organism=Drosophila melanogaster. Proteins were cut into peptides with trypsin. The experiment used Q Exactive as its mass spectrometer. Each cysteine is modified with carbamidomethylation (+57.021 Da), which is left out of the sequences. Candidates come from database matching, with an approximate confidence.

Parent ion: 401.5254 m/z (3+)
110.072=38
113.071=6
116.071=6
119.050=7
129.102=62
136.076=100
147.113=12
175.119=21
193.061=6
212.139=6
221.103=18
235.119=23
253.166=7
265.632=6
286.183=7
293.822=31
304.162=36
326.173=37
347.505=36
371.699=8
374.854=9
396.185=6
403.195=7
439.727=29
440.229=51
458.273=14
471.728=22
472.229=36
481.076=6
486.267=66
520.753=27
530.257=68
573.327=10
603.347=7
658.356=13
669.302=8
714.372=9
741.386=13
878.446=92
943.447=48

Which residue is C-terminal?
It is arginine (R).

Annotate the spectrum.
175.119 → y1
304.162 → y2
530.257 → y4
265.632 → y4^2
658.356 → y5
403.195 → y6^2
471.728 → y7^2
741.386 → y6-64
878.446 → y7-64
439.727 → y7-64^2
110.072 → imm(H)
136.076 → imm(Y)

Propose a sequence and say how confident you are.
YPHM[Oxidation]KPEER, probability 99%